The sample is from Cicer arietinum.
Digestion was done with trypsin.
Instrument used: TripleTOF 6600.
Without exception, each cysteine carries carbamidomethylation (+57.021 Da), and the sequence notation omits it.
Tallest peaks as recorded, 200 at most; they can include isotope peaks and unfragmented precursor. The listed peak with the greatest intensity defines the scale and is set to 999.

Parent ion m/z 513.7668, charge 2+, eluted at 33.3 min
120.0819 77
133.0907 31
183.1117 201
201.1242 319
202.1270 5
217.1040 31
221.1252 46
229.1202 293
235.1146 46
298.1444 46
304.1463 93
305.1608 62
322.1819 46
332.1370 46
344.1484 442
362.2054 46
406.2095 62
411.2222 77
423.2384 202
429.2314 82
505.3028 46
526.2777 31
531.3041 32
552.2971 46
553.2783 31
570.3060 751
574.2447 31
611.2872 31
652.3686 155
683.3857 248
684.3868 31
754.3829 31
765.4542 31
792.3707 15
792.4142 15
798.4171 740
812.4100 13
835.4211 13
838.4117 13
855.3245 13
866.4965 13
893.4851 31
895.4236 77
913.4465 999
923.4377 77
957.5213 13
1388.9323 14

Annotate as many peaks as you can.
913.4465 y7, 570.3060 y4, 798.4171 y6, 344.1484 b3, 201.1242 a2, 229.1202 b2, 683.3857 y5, 423.2384 y3, 120.0819 immonium F, 895.4236 y7-H2O, 305.1608 y2-NH3, 406.2095 y3-NH3, 322.1819 y2, 552.2971 y4-H2O, 553.2783 y4-NH3, 684.3868 y5 M+1, 202.1270 a2 M+1

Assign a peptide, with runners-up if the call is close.
IDDIFTFR
Est. probability: 0.99